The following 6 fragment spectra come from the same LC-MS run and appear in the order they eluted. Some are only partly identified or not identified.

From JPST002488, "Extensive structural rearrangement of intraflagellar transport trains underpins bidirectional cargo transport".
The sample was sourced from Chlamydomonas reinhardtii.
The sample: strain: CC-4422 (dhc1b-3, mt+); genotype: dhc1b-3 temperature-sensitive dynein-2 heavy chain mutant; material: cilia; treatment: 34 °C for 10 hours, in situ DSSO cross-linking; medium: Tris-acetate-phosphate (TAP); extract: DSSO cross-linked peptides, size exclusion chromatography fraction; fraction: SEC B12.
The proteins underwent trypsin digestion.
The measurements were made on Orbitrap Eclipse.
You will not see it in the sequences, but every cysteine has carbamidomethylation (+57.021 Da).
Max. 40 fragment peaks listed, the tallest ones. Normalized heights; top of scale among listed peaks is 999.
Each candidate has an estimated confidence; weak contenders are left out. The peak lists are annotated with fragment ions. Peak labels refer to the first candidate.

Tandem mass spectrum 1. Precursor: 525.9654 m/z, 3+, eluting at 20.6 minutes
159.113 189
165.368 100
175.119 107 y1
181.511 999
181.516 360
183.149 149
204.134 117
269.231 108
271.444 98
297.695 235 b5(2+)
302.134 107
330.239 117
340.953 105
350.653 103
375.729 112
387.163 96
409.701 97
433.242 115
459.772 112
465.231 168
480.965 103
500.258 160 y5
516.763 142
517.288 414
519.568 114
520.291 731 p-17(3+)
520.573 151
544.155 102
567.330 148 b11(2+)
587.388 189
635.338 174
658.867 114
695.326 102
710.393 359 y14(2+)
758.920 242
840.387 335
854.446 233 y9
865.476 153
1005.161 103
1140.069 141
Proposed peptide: RAPLRQPSGLGPNGR [0.90]
Formula: C66H114N26O19; Precursor mass error: -0.6 ppm; Explained intensity: 25%; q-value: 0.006; Protein's organism: Chlamydomonas reinhardtii; Measured neutral mass: 1574.874 Da

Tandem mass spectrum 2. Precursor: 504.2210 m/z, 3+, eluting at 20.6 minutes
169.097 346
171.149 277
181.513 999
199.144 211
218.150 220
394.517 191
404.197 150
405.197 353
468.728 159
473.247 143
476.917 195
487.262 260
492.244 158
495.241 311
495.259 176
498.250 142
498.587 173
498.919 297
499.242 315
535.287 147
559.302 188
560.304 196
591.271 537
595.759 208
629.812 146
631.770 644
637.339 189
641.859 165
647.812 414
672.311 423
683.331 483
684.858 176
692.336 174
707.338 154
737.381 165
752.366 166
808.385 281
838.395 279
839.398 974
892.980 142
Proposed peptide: no peptide assigned
Measured neutral mass: 1509.641 Da

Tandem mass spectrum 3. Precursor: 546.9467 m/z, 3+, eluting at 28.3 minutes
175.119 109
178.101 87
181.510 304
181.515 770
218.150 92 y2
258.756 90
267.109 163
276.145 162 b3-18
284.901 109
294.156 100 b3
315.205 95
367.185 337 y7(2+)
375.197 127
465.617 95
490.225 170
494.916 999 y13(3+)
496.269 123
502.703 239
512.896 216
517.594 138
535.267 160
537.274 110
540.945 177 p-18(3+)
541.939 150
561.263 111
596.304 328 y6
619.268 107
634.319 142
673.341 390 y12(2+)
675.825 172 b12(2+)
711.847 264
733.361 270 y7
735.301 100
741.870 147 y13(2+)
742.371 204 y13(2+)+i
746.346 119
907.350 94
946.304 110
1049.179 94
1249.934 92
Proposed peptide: GVHEELQLHGSYAAK [0.90]
Formula: C72H111N21O23; Precursor mass error: +1.3 ppm; Explained intensity: 43%; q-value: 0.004; Protein's organism: Chlamydomonas reinhardtii; Measured neutral mass: 1637.818 Da

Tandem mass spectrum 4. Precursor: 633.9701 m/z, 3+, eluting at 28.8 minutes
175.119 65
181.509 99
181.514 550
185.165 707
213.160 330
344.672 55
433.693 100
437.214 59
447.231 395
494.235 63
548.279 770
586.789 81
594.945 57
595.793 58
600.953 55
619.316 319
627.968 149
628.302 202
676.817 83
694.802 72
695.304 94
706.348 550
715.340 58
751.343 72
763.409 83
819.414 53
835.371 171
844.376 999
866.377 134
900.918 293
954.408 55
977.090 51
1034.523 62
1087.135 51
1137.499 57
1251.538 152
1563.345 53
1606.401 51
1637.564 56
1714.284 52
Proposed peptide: none found
Measured neutral mass: 1898.888 Da

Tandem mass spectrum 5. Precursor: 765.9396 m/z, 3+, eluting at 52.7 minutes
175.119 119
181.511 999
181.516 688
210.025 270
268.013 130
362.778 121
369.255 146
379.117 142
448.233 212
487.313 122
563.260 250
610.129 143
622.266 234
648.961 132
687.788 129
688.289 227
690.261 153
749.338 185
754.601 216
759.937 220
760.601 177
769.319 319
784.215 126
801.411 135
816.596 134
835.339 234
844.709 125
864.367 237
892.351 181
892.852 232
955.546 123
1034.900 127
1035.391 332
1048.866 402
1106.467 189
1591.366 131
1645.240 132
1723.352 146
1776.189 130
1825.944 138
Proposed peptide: no peptide assigned
Measured neutral mass: 2294.797 Da

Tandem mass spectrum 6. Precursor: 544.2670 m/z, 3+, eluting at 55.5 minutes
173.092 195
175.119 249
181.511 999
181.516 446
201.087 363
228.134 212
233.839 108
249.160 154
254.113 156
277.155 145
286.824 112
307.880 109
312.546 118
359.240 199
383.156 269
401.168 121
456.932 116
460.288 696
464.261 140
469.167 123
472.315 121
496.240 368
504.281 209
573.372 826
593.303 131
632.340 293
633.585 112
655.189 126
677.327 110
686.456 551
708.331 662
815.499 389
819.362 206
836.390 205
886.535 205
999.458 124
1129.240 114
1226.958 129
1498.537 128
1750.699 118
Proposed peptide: unassigned
Measured neutral mass: 1629.779 Da